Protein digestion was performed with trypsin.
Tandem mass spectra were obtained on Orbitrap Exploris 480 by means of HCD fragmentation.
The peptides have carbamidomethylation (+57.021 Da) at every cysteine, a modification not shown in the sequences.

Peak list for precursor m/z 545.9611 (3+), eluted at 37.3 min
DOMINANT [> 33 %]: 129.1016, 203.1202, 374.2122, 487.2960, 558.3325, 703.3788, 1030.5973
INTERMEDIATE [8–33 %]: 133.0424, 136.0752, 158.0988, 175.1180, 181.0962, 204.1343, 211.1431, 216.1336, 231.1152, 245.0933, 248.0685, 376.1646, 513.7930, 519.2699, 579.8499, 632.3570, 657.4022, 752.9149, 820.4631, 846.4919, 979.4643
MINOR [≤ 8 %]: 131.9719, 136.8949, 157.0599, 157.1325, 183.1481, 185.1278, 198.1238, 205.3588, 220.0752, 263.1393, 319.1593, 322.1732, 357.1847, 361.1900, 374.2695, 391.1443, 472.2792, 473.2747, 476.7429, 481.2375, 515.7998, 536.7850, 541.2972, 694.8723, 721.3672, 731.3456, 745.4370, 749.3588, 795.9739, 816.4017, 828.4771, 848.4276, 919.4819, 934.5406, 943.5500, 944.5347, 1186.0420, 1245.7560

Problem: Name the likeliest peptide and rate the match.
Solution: MVCSKPLYVAIAQR
Conf.: very strong, 99%

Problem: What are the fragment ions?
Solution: imm C(cam) (133.0424) | imm Y (136.0752) | int AI-CO (157.1325) | y1 (175.1180) | int PL-CO (183.1481) | int AI (185.1278) | int SK-H2O (198.1238) | a2 (203.1202) | int PL (211.1431) | int SK (216.1336) | int CS-CO (220.0752) | b2 (231.1152) | int CS (248.0685) | int YV (263.1393) | y3-NH3 (357.1847) | y3 (374.2122) | int CSK (376.1646) | b3 (391.1443) | int PLYV (473.2747) | b8-H2O++ (481.2375) | y4 (487.2960) | y9++ (515.7998) | y5 (558.3325) | y10++ (579.8499) | y6 (657.4022) | y12-NH3++ (694.8723) | y12++ (703.3788) | y13++ (752.9149) | b7 (816.4017) | y7 (820.4631) | b8 (979.4643) | y9 (1030.5973)

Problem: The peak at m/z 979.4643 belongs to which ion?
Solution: Peak at m/z 979.4643, assigned b8: the first 8 residues (MVCSKPLY), charge 1+.

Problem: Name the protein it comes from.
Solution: Polyadenylate-binding protein (pab-1, Q9U302), residues 381 to 394.

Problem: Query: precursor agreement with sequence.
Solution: Error in ppm: -1.3 (calculated m/z 545.9618).

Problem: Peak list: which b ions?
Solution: b2, b3, b7 and b8.